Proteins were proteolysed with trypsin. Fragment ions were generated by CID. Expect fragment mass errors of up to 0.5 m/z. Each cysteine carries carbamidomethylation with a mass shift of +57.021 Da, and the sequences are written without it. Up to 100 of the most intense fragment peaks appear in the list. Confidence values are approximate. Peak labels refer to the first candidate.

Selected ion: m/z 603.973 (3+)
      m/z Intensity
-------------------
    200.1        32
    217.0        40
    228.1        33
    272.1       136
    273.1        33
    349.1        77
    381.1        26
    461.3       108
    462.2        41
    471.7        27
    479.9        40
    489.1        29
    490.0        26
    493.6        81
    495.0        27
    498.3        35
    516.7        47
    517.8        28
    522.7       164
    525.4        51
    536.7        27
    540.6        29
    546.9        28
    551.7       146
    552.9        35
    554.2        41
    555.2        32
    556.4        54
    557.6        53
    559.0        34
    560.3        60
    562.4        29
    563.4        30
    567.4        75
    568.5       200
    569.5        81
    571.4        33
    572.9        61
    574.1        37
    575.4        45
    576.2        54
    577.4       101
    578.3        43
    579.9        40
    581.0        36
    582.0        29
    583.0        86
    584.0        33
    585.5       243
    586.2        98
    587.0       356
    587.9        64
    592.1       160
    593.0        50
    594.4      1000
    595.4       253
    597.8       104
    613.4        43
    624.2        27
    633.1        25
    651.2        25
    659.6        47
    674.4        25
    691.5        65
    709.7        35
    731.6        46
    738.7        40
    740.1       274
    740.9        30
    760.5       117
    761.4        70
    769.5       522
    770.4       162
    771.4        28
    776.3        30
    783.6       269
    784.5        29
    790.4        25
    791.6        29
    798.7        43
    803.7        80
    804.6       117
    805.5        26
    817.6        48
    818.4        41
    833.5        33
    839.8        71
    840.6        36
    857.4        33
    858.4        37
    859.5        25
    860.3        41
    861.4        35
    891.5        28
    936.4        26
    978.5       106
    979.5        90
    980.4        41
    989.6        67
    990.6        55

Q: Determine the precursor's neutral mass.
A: The calculation (m/z − 1.00728) × 3 returns 1808.897 Da.

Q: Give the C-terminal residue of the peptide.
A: Arginine (R)

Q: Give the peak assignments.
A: 461.3: y4 | 624.2: y5 | 740.1: y13++ | 493.6: y13+++ | 783.6: y14++ | 760.5: b7-H2O | 522.7: y14+++ or b14+++ | 462.2: y4 M+1

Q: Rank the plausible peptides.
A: {"MLSPHVLGVDHYNTAR": "almost certain, 99%"}

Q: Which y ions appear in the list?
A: y4, y5, y13 and y14.

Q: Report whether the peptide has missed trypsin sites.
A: No, none.

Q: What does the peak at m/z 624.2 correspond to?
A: Peak at m/z 624.2, assigned y5: the last 5 residues (YNTAR), charge 1+.